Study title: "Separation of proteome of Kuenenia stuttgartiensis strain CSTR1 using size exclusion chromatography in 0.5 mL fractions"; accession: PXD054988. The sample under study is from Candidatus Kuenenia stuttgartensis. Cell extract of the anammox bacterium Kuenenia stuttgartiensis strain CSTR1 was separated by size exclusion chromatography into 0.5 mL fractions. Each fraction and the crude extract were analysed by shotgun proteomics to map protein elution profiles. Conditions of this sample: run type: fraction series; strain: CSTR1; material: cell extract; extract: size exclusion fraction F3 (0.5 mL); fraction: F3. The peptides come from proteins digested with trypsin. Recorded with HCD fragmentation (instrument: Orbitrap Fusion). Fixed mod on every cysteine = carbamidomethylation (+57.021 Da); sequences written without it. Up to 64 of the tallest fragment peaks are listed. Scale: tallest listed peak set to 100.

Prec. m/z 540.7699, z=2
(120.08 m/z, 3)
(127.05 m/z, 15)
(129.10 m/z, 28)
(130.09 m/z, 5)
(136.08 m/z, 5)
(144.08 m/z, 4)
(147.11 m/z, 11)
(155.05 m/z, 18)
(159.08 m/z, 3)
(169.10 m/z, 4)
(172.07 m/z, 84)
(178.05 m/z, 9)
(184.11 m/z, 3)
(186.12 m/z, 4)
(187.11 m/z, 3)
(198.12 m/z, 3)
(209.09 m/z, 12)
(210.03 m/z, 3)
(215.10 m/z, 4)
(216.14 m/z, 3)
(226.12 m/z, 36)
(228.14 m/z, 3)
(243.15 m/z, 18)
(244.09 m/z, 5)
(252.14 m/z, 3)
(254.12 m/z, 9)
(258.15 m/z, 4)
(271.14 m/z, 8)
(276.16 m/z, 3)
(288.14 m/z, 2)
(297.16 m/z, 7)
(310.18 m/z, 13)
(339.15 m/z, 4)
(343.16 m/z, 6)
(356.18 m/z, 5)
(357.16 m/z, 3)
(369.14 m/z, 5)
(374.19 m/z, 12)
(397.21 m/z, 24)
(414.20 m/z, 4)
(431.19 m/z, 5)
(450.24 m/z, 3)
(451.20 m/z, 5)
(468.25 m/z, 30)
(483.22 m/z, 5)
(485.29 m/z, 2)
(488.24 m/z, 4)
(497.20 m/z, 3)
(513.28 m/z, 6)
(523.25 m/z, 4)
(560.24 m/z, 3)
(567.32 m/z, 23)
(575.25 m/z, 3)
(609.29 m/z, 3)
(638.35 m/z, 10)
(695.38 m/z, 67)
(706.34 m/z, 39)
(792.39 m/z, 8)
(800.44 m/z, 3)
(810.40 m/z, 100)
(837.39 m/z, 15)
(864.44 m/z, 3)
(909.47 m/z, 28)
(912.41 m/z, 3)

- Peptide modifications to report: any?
  No, none.

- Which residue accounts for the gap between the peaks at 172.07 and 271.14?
  The step is 99.07; valine (V) has residue mass 99.07 and matches it.

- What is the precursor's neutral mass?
  Computed: 1079.525 Da. Method: (m/z − 1.00728) × 2.

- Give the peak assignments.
  147.11 -> y1 | 310.18 -> y2 | 397.21 -> y3 | 468.25 -> y4 | 567.32 -> y5 | 638.35 -> y6 | 695.38 -> y7 | 810.40 -> y8 | 909.47 -> y9 | 172.07 -> b2 | 271.14 -> b3 | 129.10 -> y1-H2O | 130.09 -> y1-NH3 | 450.24 -> y4-H2O | 792.39 -> y8-H2O | 155.05 -> b2-NH3 | 254.12 -> b3-NH3 | 369.14 -> b4-NH3 | 497.20 -> b6-NH3 | 144.08 -> a2 | 243.15 -> a3 | 159.08 -> AS internal | 187.11 -> VD-CO internal | 215.10 -> VD internal | 228.14 -> GAV internal | 244.09 -> DGA internal | 258.15 -> VAS internal | 343.16 -> VDGA internal | 136.08 -> imm(Y)

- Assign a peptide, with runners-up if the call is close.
  GNVDGAVASYK
Probability: 0.99
Lower-ranked matches: n/a

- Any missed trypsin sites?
  No missed sites.

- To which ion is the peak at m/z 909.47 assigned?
  The identity of the m/z 909.47 peak is y9: the last 9 residues (VDGAVASYK), charge 1+.

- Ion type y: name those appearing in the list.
  y1, y2, y3, y4, y5, y6, y7, y8 and y9.